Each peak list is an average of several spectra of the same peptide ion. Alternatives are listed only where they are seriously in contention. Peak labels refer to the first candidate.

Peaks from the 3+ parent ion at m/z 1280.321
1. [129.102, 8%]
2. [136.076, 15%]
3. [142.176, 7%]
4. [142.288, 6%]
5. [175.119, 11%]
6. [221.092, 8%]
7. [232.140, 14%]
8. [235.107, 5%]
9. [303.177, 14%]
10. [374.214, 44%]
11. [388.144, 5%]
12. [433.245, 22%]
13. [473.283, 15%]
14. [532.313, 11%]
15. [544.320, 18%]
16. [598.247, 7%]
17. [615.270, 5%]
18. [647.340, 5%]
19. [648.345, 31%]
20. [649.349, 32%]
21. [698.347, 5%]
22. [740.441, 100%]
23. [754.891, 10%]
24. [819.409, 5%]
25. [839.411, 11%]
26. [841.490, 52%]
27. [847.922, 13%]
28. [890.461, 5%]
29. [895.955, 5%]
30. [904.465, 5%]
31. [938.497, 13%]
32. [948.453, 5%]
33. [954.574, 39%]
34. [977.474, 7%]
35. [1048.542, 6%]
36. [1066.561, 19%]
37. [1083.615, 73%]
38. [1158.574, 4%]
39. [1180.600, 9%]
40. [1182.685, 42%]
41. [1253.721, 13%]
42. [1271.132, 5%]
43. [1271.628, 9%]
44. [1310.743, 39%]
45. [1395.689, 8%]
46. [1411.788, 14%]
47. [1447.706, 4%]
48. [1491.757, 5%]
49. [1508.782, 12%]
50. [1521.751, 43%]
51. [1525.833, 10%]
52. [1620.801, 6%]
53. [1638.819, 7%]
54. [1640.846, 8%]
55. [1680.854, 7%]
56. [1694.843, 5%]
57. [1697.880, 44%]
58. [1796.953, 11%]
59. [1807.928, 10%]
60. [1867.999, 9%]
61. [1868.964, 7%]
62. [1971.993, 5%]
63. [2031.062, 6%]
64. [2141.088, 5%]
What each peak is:
740.44,y8
1083.62,y11
841.49,y9
374.21,y4
1182.69,y12
1310.74,y14
954.57,y10
433.25,b4
1066.56,b9
544.32,y6
136.08,imm Y
473.28,y5
303.18,y3
1411.79,y15
232.14,y2
847.92,b15^2+
1253.72,y13
938.50,b8
1508.78,b13
532.31,b5
839.41,b15-NH3^2+
175.12,y1
754.89,b13^2+
1807.93,b16
1180.60,b10
1395.69,b12
221.09,b2
1680.85,y18-H2O
1868.96,y20
977.47,b17-NH3^2+
1620.80,b14-NH3
1048.54,b9-H2O
819.41,b14^2+
698.35,b12^2+
647.34,b6
1694.84,b15
904.47,b16^2+
235.11,int(YA)
2141.09,b19
895.96,b16-NH3^2+
890.46,y19-H2O^2+
1491.76,b13-NH3
Peptide: GYIVVDKYQNTNIEGIYAVGDN[Deamidated]TGAVELTPVAVAAGR, secure, 99%
Modifications: deamidation on N22; Explained intensity: 73%; Protein's organism: Escherichia coli; Order not fixed by the main ion series: G1-Y2, I3-V4, K7-Y8, T11-N12, A18-V19, G20-N22, P30-V31

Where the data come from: Sample source (organism): Escherichia coli. Peptide fragmentation: HCD.